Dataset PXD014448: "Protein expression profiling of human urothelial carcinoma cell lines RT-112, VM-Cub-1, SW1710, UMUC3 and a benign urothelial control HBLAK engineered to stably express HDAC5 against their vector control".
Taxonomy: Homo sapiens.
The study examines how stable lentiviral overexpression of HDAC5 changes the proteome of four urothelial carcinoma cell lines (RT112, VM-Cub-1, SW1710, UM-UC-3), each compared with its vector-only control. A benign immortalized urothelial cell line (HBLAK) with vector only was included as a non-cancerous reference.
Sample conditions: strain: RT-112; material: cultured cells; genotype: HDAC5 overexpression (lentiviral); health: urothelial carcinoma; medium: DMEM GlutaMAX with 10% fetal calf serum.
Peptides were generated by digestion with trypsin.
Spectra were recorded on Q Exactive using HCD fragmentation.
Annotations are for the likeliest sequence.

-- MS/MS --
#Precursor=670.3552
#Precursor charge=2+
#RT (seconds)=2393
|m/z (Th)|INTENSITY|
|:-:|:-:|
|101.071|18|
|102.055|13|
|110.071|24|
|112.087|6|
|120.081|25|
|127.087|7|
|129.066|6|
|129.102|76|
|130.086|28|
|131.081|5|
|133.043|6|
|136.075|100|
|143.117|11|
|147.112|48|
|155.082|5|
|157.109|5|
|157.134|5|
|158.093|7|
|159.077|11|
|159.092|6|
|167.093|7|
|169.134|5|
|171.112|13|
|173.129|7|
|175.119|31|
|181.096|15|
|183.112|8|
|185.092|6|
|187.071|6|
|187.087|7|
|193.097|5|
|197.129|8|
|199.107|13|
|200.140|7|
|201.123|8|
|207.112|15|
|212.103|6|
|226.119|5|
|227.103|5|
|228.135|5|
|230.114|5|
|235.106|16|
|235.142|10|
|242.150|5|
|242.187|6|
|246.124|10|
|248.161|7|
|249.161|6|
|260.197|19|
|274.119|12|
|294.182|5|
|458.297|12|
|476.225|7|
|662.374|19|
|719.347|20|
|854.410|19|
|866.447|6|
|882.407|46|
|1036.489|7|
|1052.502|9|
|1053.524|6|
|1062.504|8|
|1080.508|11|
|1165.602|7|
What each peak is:
mz,ion
147.11,y1
260.20,y2
458.30,y4
476.23,b3
719.35,b6
882.41,b7
1080.51,b9
129.10,y1-18
130.09,y1-17
242.19,y2-18
1062.50,b9-18
854.41,a7
112.09,imm. R-17
120.08,imm. F
136.08,imm. Y
Putative IDs:
* (+57.02)-RFDVSGYPTLK [55%]
* RFD(+57.02)VSGYPTLK [10%]
* RFD(+57.02)VSGYPTIK [10%]
Precursor neutral mass: 1338.696 Da